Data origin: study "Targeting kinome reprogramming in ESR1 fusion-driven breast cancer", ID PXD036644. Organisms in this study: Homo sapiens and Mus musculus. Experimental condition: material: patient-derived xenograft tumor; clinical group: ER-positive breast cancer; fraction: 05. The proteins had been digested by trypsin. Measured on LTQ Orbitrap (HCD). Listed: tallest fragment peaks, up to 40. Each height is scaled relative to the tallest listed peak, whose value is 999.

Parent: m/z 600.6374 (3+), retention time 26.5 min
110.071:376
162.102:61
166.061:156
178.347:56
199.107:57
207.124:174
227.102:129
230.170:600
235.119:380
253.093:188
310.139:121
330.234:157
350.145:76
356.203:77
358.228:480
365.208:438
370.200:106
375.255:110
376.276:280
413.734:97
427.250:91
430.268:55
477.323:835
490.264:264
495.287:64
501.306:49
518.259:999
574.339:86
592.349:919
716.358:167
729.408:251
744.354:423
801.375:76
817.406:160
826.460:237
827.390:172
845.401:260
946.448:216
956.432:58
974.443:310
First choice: (tmt)-QC(cam)PETEPHDTK(tmt)
How sure: 99%
Alternative assignments: -
Precursor mass error: -1.2 ppm
Share of listed intensity explained: 90%
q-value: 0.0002
Species: Homo sapiens
Measured neutral mass: 1798.890 Da
Stretches of unproven order: P3-E4
Explained peaks:
110.071:376 <H immonium>
162.102:61 <none>
166.061:156 <none>
178.347:56 <none>
199.107:57 <int PE-CO>
207.124:174 <int PH-CO>
227.102:129 <int PE>
230.170:600 <cleaved tag>
235.119:380 <int PH>
253.093:188 <int HD>
310.139:121 <none>
330.234:157 <a1>
350.145:76 <int PHD>
356.203:77 <y4-H2O++>
358.228:480 <b1>
365.208:438 <y4++>
370.200:106 <none>
375.255:110 <none>
376.276:280 <y1>
413.734:97 <y5++>
427.250:91 <none>
430.268:55 <none>
477.323:835 <y2>
490.264:264 <a2>
495.287:64 <none>
501.306:49 <none>
518.259:999 <b2>
574.339:86 <y3-H2O>
592.349:919 <y3>
716.358:167 <a4>
729.408:251 <y4>
744.354:423 <b4>
801.375:76 <none>
817.406:160 <a5>
826.460:237 <y5>
827.390:172 <b5-H2O>
845.401:260 <b5>
946.448:216 <a6>
956.432:58 <b6-H2O>
974.443:310 <b6>